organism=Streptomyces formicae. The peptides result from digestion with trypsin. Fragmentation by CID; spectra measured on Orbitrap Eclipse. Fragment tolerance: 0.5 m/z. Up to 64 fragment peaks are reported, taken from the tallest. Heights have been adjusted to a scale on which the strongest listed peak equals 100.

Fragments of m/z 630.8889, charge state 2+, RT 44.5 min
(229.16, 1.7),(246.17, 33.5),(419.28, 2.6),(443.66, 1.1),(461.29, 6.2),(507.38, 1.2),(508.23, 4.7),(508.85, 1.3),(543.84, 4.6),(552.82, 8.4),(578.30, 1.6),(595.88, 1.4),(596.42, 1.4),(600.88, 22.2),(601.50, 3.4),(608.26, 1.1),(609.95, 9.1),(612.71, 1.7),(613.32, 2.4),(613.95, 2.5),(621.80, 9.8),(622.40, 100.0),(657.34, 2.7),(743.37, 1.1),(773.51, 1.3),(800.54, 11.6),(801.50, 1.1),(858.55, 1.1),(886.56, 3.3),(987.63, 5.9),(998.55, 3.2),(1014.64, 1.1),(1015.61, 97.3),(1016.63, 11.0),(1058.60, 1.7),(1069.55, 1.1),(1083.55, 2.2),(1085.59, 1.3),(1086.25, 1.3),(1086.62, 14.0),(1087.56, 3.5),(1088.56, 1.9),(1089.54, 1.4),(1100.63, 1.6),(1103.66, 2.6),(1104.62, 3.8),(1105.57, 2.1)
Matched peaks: 246.17 (y2 +AR), 601.50 (y5 +IIE), 800.54 (y8 +GAA), 461.29 (b1 +(tmtpro)-R), 773.51 (b5), 886.56 (b6 +I), 1015.61 (b7 +E), 1086.62 (b8 +A), 543.84 (b8²⁺), 998.55 (b7-NH3), 987.63 (a7), 621.80 (precursor-H2O²⁺), 801.50 (y8 isotope), 1016.63 (b7 isotope), 1087.56 (b8 isotope)
Candidate peptides:
* (tmtpro)-RGAAIIEAR, probability 0.99
Monoisotopic mass: 1259.7635 Da
Share of listed intensity explained: 52%
Bond coverage: 6 of 8
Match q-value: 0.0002
Order not fixed by the main ion series: G2-A4